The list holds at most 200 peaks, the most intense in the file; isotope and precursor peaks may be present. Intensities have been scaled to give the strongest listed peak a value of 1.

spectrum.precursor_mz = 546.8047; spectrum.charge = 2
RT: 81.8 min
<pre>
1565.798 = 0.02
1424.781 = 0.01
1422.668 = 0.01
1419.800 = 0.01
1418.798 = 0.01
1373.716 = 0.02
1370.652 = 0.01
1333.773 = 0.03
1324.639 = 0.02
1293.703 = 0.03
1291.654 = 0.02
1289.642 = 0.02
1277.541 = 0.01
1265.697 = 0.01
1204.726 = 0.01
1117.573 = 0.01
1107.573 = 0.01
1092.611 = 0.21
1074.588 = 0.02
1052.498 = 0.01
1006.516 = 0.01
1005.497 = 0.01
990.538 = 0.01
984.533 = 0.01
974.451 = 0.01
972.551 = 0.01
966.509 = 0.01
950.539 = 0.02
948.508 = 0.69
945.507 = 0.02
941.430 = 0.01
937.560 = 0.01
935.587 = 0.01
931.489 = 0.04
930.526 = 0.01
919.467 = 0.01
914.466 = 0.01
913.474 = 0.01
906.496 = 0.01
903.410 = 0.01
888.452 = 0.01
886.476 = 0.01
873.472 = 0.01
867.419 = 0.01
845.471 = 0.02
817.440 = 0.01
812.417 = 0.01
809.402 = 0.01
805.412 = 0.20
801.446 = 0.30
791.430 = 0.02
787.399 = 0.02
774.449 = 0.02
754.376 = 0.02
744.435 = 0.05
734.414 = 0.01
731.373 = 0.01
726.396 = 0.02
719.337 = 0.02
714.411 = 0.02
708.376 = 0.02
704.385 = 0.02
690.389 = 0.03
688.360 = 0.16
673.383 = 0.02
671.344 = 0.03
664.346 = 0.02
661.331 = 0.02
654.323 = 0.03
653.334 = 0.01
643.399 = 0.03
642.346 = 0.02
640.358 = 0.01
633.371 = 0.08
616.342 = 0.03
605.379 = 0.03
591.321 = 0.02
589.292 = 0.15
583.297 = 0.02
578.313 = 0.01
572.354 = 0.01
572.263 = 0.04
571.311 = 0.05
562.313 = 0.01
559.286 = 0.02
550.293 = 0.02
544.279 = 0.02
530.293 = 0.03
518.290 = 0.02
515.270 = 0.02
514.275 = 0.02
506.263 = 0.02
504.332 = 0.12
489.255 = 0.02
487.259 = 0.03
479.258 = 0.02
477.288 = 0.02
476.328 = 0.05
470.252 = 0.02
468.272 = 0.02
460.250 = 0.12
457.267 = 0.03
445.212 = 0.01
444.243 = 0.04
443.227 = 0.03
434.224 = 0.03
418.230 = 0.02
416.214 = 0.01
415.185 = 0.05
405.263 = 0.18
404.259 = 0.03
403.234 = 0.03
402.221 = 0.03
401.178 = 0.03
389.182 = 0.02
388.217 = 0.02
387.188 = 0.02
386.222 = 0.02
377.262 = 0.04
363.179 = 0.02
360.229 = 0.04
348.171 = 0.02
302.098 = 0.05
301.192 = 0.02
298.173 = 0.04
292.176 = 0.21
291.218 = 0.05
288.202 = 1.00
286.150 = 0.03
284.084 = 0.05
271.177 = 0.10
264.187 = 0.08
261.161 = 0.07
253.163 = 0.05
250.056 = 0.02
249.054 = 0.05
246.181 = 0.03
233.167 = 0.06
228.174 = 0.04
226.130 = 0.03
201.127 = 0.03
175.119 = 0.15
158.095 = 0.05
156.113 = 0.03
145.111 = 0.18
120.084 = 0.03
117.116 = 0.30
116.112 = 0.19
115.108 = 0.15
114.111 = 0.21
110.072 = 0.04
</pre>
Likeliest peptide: (+144.10)-FLVEGDLR
Match confidence: 0.99
Could also be: none found
Modified residues: an iTRAQ 4-plex tag on the N-terminus; Calculated monoisotopic mass: 1091.6097 Da; Precursor error: -13.6 ppm; Intensity explained: 59%; Taxon: Acidithiobacillus ferrooxidans; Order not shown by the fragments: none
Fragment ions: tag reporter = 114.11; tag reporter = 115.11; tag reporter = 116.11; tag reporter = 117.12; tag ion = 145.11; y1-NH3 = 158.10; y1 = 175.12; a1 = 264.19; y2-NH3 = 271.18; y5-H2O^2+ = 286.15; y2 = 288.20; b1 = 292.18; int. EGD = 302.10; a2 = 377.26; y3 = 403.23; b2 = 405.26; y4-NH3 = 443.23; y4 = 460.25; a3 = 476.33; b3 = 504.33; y5-NH3 = 572.26; y5 = 589.29; a4 = 605.38; b4 = 633.37; y6-NH3 = 671.34; y6 = 688.36; b5 = 690.39; b6-H2O = 787.40; y7 = 801.45; b6 = 805.41; precursor = 1092.61

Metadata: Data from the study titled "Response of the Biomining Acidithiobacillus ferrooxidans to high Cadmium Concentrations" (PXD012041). Organism: Acidithiobacillus ferrooxidans ATCC 53993. Sample details: strain: ATCC 53993; material: cells; itraq mix: control (114), adapted to 100 mM CdSO4 (115), 60 min shock in 75 mM CdSO4 (116). Proteins were cut into peptides with trypsin. Acquisition was done on TripleTOF 5600.